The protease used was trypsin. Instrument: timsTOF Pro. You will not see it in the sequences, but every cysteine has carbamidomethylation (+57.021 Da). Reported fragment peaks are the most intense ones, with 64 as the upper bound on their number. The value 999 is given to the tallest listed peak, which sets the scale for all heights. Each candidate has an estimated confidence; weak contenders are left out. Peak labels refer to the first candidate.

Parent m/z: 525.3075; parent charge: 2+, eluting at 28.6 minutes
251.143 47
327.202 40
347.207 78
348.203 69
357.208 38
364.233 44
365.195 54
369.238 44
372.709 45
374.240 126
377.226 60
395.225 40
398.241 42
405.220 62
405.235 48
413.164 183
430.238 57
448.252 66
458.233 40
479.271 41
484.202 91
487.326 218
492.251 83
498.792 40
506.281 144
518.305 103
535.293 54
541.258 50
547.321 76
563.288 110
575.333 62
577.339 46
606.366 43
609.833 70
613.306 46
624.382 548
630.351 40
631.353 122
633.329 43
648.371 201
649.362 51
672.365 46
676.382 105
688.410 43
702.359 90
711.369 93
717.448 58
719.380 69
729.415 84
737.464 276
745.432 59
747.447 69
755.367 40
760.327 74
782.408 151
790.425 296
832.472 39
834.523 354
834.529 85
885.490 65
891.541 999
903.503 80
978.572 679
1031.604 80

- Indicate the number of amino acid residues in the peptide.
  A total of 10 residues.

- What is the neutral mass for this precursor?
  A neutral mass of 1048.600 Da follows from (m/z − 1.00728) × 2.

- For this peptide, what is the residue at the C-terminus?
  K, lysine.

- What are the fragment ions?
  374.240: y3
487.326: y4
624.382: y5
737.464: y6
369.238: y6(2+)
834.523: y7
891.541: y8
978.572: y9
563.288: b6
676.382: b7
790.425: b8
903.503: b9
357.208: y3-NH3
885.490: b9-H2O
348.203: internal PLH
364.233: internal LHL
365.195: internal HLN
575.333: internal PLHLN
688.410: internal PLHLNI

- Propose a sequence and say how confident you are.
  ASGPLHLNIK (99%)

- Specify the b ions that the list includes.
  b6, b7, b8 and b9.

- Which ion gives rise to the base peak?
  The identity of the m/z 891.541 peak is y8: the last 8 residues (GPLHLNIK), charge 1+.

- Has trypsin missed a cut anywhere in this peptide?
  Missed sites: 0.

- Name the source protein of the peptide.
  Chaperone protein DnaK (dnaK, P20442), residues 285 to 294.